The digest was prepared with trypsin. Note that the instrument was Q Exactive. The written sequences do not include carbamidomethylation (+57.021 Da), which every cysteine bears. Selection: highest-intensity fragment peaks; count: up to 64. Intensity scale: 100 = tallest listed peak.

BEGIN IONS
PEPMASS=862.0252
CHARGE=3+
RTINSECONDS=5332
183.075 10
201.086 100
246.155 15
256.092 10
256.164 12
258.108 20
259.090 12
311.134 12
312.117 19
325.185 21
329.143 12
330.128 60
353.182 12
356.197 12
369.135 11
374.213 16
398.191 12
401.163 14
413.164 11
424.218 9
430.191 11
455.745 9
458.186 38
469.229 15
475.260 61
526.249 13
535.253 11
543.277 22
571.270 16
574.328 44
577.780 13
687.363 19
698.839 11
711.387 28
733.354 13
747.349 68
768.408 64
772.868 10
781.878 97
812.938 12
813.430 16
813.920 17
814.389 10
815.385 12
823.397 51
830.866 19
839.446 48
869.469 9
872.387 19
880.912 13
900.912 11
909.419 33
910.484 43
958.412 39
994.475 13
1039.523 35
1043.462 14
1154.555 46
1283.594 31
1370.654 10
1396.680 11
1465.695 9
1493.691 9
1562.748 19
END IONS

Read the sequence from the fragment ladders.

Given a precursor m/z of 862.0252 and a charge of 3+, the neutral mass equals 2583.054 Da.

From a start of water plus a proton (19.018), the y ions read from the C-terminal end:
y2 246.155: +227.137 = possibly A + R, or L/I + N, or Q + V (order not shown)
y3 374.213: +128.058 = Q
y4 475.260: +101.047 = T
y5 574.328: +99.068 = V
y6 711.387: +137.059 = H
y7 768.408: +57.021 = G
y8 839.446: +71.038 = A
y9 910.484: +71.038 = A
y10 1039.523: +129.039 = E
y11 1154.555: +115.032 = D
y12 1283.594: +129.039 = E
y13 1396.680: +113.086 = L/I
MH+ exceeds the last y ion by 1187.38, corresponding to an unresolved gap

b series | from N-terminus | start H+ (1.007):
b2 201.086: +200.079 = possibly A + E (order not shown)
b3 330.128: +129.042 = E
b4 401.163: +71.035 = A
b5 458.186: +57.023 = G
b6 571.270: +113.084 = L/I

Between the cleavages of b 571.270 and y 1396.680, by the precursor mass: 617.12 = an unresolved gap

Combined: <200.079>EAGL<617.12>LEDEAAGHVTQ<227.137>. These steps give only the mass of each gap. Mass does not tell L from I, so L stands for either.

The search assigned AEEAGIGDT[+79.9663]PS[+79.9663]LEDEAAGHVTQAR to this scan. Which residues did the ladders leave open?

AE weighs 200.080, for the gap of 200.079.
GDT[+79.9663]PS[+79.9663] weighs 617.114, for the gap of 617.12.
AR weighs 227.138, for the gap of 227.137.
The whole peptide comes to 2583.053 Da, against 2583.054 measured.

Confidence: almost certain
What each peak is:
b2-H2O: 183.075
b2: 201.086
y2: 246.155
internal-EAG: 258.108
internal-EE: 259.090
b3-H2O: 312.117
internal-EAAG: 329.143
b3: 330.128
y6²⁺: 356.197
y3: 374.213
b4: 401.163
a5: 430.191
y9²⁺: 455.745
b5: 458.186
y4: 475.260
a6: 543.277
b6: 571.270
y5: 574.328
y11²⁺: 577.780
y13²⁺: 698.839
y6: 711.387
y14-H3PO4²⁺: 733.354
y7: 768.408
y15-H3PO4²⁺: 781.878
y15²⁺: 830.866
y8: 839.446
y16-H3PO4²⁺: 872.387
y9: 910.484
y18-H3PO4²⁺: 958.412
y10: 1039.523
y20-H3PO4²⁺: 1043.462
y11: 1154.555
y12: 1283.594
y13: 1396.680
y14-H3PO4: 1465.695
y15-H3PO4: 1562.748